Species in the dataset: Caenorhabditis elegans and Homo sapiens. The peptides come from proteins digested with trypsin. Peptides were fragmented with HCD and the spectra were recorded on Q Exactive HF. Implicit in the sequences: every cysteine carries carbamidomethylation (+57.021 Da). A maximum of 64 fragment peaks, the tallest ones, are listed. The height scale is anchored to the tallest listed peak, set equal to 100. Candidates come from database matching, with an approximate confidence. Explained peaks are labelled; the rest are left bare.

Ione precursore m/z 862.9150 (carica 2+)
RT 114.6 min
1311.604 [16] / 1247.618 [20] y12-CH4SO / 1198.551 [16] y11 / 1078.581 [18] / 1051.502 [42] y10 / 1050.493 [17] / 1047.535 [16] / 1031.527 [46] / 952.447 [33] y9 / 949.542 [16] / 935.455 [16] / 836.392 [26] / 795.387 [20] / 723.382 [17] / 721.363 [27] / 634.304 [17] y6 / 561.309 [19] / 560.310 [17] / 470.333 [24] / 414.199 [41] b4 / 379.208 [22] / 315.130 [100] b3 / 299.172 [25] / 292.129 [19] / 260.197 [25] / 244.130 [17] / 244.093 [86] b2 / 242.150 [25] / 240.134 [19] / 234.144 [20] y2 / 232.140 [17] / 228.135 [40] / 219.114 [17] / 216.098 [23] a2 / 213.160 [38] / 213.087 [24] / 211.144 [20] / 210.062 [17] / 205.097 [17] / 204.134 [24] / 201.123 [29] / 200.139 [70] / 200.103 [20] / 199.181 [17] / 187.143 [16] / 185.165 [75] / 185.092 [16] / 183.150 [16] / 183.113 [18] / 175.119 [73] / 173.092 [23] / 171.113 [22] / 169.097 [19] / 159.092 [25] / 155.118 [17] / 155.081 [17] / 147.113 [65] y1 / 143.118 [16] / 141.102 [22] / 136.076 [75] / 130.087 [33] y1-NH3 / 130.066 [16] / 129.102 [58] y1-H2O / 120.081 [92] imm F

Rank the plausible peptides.
1) NEAVIM[+15.9949]VGNFADVDSK, 0.99

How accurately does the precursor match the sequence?
Calculation gives m/z 862.9116, hence an error of +3.9 ppm.

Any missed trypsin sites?
No.